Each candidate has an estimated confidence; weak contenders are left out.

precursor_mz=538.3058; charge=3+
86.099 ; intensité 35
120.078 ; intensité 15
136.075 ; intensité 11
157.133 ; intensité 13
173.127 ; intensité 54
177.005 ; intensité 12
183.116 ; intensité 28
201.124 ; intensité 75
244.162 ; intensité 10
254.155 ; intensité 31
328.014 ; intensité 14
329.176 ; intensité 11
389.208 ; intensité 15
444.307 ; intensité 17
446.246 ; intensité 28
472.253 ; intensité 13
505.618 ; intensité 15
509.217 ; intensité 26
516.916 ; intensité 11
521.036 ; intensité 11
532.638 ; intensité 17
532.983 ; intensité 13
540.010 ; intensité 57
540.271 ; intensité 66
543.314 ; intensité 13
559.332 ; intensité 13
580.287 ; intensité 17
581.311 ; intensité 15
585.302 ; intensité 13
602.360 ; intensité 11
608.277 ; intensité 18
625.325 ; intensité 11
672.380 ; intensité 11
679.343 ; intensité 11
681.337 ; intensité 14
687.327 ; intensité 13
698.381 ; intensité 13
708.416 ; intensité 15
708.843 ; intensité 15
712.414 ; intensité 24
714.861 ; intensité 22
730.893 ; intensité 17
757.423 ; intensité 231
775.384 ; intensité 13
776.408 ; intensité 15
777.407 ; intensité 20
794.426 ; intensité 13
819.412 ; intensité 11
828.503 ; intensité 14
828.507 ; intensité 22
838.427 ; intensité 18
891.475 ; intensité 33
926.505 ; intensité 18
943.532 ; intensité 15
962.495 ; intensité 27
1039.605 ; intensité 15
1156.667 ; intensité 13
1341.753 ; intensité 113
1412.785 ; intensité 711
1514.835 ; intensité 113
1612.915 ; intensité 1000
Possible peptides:
* VTAGEVLDVAVDIRR | confident, 99%
PTMs: none
Precursor mass error: +0.7 ppm
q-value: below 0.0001
Neutral mass: 1611.896 Da
Residues the ladder does not order: G4-L7, V9-V11, I13-R15
Ions assigned: imm. L/I at 86.10; a2 at 173.13; b2-H2O at 183.12; b2 at 201.12; a3 at 244.16; y3 at 444.31; p-NH3 3+ at 532.64; y4 at 559.33; y13-NH3 2+ at 698.38; y6-NH3 at 712.41; y14 2+ at 757.42; y7 at 828.50; y8-NH3 at 926.51; y8 at 943.53; y12 at 1341.75; y13 at 1412.79; p at 1612.92

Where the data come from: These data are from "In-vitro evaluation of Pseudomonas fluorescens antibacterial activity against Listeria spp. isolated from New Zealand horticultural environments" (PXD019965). The material is from Pseudomonas fluorescens. The peptides result from digestion with trypsin. Mass spectrometer: TripleTOF 6600.